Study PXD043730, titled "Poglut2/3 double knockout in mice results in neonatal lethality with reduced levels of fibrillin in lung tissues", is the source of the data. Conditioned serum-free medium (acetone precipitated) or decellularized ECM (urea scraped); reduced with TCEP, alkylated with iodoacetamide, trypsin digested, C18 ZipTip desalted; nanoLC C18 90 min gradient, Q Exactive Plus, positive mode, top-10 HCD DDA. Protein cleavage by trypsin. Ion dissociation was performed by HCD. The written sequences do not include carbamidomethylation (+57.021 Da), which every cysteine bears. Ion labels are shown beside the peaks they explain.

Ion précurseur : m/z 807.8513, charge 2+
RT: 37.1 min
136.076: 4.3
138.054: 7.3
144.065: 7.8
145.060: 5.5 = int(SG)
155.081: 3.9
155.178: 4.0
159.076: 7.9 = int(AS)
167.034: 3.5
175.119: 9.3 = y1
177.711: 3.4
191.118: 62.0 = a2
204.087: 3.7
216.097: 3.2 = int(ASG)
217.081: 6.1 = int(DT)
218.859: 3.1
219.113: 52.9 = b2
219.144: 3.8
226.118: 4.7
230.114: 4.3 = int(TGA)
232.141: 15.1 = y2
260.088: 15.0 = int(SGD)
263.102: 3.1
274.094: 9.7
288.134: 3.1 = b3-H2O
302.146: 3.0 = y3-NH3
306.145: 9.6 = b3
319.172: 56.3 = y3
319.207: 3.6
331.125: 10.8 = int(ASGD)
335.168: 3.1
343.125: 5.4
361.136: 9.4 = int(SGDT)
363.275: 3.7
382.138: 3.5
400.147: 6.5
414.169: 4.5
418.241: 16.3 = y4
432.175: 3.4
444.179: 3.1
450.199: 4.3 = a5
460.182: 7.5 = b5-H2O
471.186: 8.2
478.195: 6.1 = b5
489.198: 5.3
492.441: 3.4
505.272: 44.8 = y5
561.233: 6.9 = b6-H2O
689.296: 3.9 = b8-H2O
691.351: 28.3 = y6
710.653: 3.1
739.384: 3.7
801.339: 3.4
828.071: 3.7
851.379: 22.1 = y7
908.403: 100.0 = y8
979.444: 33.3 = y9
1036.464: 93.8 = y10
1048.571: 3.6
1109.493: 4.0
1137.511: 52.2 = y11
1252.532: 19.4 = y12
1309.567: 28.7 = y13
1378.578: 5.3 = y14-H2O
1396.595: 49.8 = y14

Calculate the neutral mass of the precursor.
The calculation (m/z − 1.00728) × 2 returns 1613.688 Da.

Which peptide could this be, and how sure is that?
FASGDTGAGCWSVSGR
Confidence: 0.99